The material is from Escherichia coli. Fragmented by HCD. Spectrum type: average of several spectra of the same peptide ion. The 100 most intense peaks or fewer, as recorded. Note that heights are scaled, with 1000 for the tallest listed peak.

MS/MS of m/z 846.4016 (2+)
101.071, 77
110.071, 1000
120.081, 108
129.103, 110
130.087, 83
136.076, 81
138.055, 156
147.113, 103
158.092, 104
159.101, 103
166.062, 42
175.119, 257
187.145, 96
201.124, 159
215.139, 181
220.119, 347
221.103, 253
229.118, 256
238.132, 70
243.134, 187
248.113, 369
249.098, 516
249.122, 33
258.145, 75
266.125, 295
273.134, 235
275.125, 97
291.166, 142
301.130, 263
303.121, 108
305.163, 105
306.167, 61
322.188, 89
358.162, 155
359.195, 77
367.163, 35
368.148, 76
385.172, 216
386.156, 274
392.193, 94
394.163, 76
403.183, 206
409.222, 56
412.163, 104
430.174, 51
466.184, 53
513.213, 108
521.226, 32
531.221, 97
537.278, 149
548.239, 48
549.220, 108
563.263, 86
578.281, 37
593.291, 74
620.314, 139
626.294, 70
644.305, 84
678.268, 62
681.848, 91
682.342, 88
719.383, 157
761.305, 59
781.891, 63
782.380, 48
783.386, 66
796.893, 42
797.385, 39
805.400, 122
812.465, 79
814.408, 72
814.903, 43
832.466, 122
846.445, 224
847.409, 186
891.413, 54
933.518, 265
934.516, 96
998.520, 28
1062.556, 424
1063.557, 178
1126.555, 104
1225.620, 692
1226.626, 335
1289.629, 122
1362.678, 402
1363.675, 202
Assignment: QHHYETIVM[+15.9949]GASFR, very high
Elemental formula: C74H110N22O22S | Explained intensity: 69% | From protein: Transaldolase A (talA, P0A867) | Location: 214-227 | Residues the ladder does not order: E5-I7, V8-M9, G10-A11
Peak labels: imm. H (110.071); y11-CH4SO (1225.620); b2-NH3 (249.098); y10-CH4SO (1062.556); y12-CH4SO (1362.678); b2-H2O (248.113); y11-CH4SO iso1 (1226.626); b2 (266.125); b3-NH3 (386.156); y9-CH4SO (933.518); int(HY) (301.130); y1 (175.119); int(HY-CO) (273.134); b3-H2O (385.172); b3 (403.183); y12-CH4SO iso1 (1363.675); int(TI) (215.139); y10-CH4SO iso1 (1063.557); y7-CH4SO (719.383); y5 (537.278); y6-CH4SO (620.314); y8-CH4SO (832.466); y11 (1289.629); b4-NH3 (549.220); imm. F (120.081); y2-NH3 (305.163); y10 (1126.555); y1-NH3 (158.092); int(HYE-H2O) (412.163); int(HYET) (531.221); int(HH) (275.125); y9-CH4SO iso1 (934.516); int(TI-CO) (187.145); y7²⁺ (392.193); y2 (322.188); imm. Y (136.076); a1 (101.071); int(YET) (394.163); parent-CH4SO²⁺ (814.408); a2 (238.132); y7 (783.386); b5-NH3 (678.268); y3 (409.222); b7-H2O (891.413); int(HYE) (430.174); b4-H2O (548.239); y13²⁺ (782.380); parent-CH4SO²⁺ iso1 (814.903)